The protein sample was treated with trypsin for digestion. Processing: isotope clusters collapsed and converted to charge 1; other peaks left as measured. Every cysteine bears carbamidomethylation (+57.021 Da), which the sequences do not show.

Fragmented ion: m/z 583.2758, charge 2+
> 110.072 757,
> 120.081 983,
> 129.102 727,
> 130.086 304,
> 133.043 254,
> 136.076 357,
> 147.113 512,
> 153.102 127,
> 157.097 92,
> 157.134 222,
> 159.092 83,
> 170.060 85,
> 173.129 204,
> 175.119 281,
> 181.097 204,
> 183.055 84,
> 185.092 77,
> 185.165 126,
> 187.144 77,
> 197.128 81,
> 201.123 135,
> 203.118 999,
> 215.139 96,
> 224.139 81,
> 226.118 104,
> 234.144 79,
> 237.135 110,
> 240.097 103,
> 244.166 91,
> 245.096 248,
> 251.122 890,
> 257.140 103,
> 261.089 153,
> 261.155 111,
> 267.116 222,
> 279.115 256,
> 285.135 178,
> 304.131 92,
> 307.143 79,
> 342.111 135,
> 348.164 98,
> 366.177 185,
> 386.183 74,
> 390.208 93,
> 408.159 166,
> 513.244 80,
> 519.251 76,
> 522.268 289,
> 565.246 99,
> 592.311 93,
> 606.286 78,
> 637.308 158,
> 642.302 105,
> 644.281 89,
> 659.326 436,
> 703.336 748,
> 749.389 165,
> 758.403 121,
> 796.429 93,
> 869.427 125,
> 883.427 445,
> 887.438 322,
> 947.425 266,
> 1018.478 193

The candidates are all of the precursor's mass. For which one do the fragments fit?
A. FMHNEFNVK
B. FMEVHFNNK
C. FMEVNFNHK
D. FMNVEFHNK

Option: B; peptide: FMEVHFNNK. Series b and y, matched ions: 4 for A, 9 for B, 7 for C and 5 for D.

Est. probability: 99%
Fragment ions: H immonium (110.07) | F immonium (120.08) | y1-18 (129.10) | y1-17 (130.09) | y1 (147.11) | a2 (251.12) | y2 (261.16) | b2 (279.12) | int EVH-18 (348.16) | int EVH (366.18) | b3 (408.16) | int EVHF (513.24) | y4 (522.27) | y5-17 (642.30) | b5 (644.28) | y5 (659.33) | y7-18 (869.43) | y7 (887.44) | y8 (1018.48)